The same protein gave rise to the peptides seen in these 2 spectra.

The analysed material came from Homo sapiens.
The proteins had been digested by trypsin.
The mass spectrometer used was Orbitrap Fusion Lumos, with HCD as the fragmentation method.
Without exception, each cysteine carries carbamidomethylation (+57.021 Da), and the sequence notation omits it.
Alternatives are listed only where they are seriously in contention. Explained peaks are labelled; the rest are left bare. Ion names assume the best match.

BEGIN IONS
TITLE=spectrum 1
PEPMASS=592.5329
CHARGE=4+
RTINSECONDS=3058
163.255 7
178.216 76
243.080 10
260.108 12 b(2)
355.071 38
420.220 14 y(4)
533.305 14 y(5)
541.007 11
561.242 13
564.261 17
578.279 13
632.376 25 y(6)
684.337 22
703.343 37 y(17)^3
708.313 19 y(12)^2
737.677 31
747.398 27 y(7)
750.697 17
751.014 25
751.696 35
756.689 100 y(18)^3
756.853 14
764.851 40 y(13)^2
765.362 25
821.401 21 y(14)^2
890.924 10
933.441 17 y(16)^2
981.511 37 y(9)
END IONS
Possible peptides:
  VCK[GG]SHLLNCCPHDVLSGTR - near certain, 99%

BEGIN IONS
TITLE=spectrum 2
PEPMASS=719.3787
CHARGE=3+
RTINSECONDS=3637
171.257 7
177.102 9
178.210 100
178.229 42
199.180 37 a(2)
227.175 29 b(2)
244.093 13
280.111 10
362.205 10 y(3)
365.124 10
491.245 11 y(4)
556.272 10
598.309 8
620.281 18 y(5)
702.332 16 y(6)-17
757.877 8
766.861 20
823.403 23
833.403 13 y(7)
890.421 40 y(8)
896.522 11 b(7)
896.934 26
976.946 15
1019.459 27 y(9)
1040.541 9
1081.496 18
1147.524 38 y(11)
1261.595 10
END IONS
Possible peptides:
  LLAK[GG]VEQLGAEGNVEESQK - near certain, 99%

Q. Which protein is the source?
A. Putative RNA-binding protein Luc7-like 2 (LUC7L2, Q9Y383).

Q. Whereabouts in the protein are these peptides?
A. VCKSHLLNCCPHDVLSGTR (35-53), LLAKVEQLGAEGNVEESQK (136-154).

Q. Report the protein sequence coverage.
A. Coverage: 38 of 392 residues, 10%.